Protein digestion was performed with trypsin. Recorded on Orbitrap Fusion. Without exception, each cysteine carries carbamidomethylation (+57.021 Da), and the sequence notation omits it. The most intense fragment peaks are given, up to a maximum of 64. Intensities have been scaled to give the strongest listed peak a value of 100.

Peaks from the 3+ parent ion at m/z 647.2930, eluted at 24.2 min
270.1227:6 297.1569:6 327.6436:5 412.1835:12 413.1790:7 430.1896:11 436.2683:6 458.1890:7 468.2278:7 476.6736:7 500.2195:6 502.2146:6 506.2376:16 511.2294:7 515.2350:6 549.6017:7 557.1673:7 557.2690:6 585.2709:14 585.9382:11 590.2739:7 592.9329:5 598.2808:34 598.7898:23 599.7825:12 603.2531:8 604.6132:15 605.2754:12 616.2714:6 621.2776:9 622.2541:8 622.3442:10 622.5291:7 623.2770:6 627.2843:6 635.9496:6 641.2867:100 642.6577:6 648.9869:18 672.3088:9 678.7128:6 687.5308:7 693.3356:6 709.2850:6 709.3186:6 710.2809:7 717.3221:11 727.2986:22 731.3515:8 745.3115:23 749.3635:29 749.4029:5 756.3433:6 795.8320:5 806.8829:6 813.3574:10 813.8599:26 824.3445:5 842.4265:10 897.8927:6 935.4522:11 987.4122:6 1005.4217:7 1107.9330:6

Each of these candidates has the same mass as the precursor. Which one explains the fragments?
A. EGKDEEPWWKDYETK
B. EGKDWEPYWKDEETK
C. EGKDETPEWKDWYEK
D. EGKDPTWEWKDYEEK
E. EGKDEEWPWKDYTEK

EGKDWEPYWKDEETK, labeled B. b and y ions matched to peaks: 2 for A, 11 for B, 2 for C, 2 for D and 2 for E.

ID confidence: 99%
Fragment matches:
prec-H2O³⁺	641.2867
y9²⁺	598.2808
y6	749.3635
b6	745.3115
b6-H2O	727.2986
y4	506.2376
y13³⁺	585.2709
b4-H2O	412.1835
b4	430.1896
y7	935.4522
y12²⁺	813.3574
y5	621.2776
y5-H2O	603.2531
y6-H2O	731.3515
b7-NH3²⁺	413.1790
y7²⁺	468.2278
b8	1005.4217
b11-NH3²⁺	709.3186
b3-H2O	297.1569
b5	616.2714
b8-H2O	987.4122
internal-KDEE	502.2146
b7-H2O	824.3445